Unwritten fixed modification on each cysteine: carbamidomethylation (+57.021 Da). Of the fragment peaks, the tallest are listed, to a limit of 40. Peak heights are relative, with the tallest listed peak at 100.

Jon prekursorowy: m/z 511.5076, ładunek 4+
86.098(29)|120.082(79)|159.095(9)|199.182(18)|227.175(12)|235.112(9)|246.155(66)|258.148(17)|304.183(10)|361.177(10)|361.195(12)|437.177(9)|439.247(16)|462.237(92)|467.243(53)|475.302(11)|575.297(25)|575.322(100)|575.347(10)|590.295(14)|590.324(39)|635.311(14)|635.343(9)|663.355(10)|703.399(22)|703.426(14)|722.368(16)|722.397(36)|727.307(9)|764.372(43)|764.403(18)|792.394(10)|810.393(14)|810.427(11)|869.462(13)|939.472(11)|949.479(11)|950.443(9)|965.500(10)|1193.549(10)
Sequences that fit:
1. RFYPAEWQDFLDSLQK - 99%
Mods: none; Monoisotopic mass: 2041.9898 Da; Mass error: +5.6 ppm; Backbone bonds with an ion: 9 of 15; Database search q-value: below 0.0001; Protein's organism: Homo sapiens; Residues the ladder does not order: R1-F2, P4-A5, D12-K16
Fragment assignments:
  120.08 immonium F
  467.24 b3
  764.37 b6
  590.32 y5
  86.10 immonium L/I
  703.40 y6
  258.15 y2-NH3
  439.25 a3
  1193.55 b9
  965.50 y8
  304.18 b2
  635.34 b5
  950.44 b7
  159.10 immonium W
  727.31 int. PAEWQD

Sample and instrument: The sample was sourced from Homo sapiens. Conditions of this sample: strain: 585A1 induced pluripotent stem cell line; material: cells. enzyme=trypsin. Which instrument? TripleTOF 5600.